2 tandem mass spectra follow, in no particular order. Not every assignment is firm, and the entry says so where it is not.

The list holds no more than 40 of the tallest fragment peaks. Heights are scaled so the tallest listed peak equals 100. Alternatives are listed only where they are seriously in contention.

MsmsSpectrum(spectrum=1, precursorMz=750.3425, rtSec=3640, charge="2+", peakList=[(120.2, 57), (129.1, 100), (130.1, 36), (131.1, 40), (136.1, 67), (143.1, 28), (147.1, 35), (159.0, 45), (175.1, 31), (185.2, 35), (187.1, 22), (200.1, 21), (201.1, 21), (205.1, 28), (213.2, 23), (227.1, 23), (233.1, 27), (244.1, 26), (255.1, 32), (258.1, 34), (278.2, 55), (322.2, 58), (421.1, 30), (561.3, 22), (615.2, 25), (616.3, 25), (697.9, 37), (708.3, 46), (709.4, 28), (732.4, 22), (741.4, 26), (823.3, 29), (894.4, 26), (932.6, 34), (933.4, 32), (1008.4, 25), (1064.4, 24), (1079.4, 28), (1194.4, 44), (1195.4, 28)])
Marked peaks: 175.1: y1+, 322.2: y2+, 708.3: y6+, 823.3: y7+, 894.4: y8+, 1008.4: y9+, 1079.4: y10+, 1194.4: y11+, 159.0: b1+, 421.1: b3+, 131.1: a1+, 278.2: a2+, 741.4: parent-H2O++, 120.2: imm F, 709.4: y6+ isotope, 1195.4: y11+ isotope
Best match: [Carbamidomethyl]-TFDANADGTIDFR
Confidence: 80%
Other contenders: anything else (20%)

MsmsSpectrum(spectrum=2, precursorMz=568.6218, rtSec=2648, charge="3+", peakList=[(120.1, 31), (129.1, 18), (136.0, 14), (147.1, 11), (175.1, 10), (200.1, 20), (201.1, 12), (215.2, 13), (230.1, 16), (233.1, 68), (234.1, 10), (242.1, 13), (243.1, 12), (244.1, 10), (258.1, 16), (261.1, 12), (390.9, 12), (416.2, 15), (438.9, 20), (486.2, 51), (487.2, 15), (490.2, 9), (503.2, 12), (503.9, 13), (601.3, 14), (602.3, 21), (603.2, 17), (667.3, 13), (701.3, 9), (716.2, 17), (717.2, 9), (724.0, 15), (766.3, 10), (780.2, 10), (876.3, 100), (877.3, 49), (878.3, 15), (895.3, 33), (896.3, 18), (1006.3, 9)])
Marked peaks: 147.1: y1+, 416.2: y3+, 602.3: y5+, 667.3: y12++, 724.0: y13++, 129.1: b1+, 258.1: b2+, 230.1: a2+, 701.3: y6+ or b13++
Best match: [Carbamidomethyl]-AELEASDETVADLRK
Confidence: 50%
Other contenders: AE[Carbamidomethyl]LEASDETVADLRK (30%); anything else (20%)
The doubt is over which residue is modified.

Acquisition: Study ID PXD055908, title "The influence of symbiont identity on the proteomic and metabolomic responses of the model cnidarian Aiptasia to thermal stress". The sample originates from Exaiptasia diaphana. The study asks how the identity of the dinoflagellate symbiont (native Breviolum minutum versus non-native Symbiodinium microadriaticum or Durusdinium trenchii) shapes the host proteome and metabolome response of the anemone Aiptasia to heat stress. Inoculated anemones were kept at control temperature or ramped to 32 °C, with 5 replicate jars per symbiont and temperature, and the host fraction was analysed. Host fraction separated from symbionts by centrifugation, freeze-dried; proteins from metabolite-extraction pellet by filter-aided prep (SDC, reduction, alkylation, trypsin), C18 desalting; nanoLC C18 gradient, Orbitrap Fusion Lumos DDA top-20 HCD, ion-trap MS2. Experimental condition: material: host tissue fraction (symbionts removed). Proteins were digested with trypsin. Fragmentation by HCD; spectra measured on Orbitrap Fusion Lumos. Expect fragment mass errors of up to 0.5 m/z.